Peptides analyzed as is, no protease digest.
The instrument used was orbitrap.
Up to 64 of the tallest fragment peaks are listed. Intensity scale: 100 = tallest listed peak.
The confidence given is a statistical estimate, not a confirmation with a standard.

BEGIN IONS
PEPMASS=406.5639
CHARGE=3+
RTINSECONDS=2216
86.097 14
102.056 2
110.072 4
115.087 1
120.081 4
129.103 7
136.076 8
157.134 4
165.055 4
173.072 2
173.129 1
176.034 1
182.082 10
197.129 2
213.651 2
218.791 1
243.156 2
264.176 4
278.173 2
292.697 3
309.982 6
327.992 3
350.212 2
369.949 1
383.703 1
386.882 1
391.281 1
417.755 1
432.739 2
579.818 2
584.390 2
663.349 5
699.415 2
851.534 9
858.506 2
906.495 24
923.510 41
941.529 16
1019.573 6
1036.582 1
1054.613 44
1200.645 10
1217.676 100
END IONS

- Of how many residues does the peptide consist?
  It contains 9 residues.

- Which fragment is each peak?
  - 182.082: y1
- 663.349: y5
- 213.651: b3 2+
- 278.173: b4 2+
- 923.510: b7
- 906.495: b7-NH3
- 1019.573: b8-NH3
- 1217.676: precursor
- 86.097: L/I immonium
- 102.056: E immonium
- 136.076: Y immonium

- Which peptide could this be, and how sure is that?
  RLREPRDLY
Estimated probability: 99%

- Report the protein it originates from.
  Cytosolic carboxypeptidase 3 (AGBL3, Q8NEM8), residues 68 to 76.

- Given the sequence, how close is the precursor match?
  Calculated m/z 406.5632 implies an error of +1.8 ppm.

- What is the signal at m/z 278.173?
  The ion b4 2+ accounts for m/z 278.173: the first 4 residues (RLRE), charge 2+.

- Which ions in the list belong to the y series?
  y1 and y5.